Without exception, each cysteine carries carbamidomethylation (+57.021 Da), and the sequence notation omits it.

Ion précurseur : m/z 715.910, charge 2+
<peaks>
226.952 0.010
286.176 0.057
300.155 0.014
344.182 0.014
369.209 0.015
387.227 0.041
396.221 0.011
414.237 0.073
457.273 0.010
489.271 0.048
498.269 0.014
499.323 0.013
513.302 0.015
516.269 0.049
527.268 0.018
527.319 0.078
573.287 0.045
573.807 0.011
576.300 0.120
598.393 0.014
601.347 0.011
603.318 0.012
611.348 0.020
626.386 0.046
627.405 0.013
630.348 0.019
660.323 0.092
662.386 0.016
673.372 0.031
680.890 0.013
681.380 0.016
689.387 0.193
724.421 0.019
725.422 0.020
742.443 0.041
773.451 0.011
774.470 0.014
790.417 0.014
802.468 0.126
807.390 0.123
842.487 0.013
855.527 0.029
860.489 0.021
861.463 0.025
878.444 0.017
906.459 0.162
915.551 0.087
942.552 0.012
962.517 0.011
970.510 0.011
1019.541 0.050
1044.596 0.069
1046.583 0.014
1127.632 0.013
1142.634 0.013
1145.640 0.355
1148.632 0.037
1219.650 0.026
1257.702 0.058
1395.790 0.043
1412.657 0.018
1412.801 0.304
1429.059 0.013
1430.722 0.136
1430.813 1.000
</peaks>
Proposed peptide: AK[hydroxyisobutyryl]TELLLSAEAAK, fairly high
Modified residues: hydroxyisobutyrylation on K2; Bonds covered: 8 of 12; Protein match: Early endosome antigen 1 (Eea1, Q8BL66); Precursor neutral mass: 1429.805 Da; Order taken from the database: A1-K2, A9-E10, A11-K13
Fragment ions:
1430.813: prec
1145.640: y11
689.387: y7
802.468: y8
576.300: y6
915.551: y9
1044.596: y10
286.176: b2
516.269: b4
489.271: y5
387.227: b3
742.443: b6
855.527: b7
611.348: b5-H2O
725.422: b6-NH3
724.421: b6-H2O
369.209: b3-H2O
344.182: internal TEL
1142.634: b10
1127.632: y11-H2O
942.552: b8

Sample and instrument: This sample is of Mus musculus origin. Experimental condition: material: kidney. For digestion, trypsin was used. Measured on timsTOF Pro. Peaks come from MaxQuant's processed lists, in which most multiply charged fragments are given as 1+.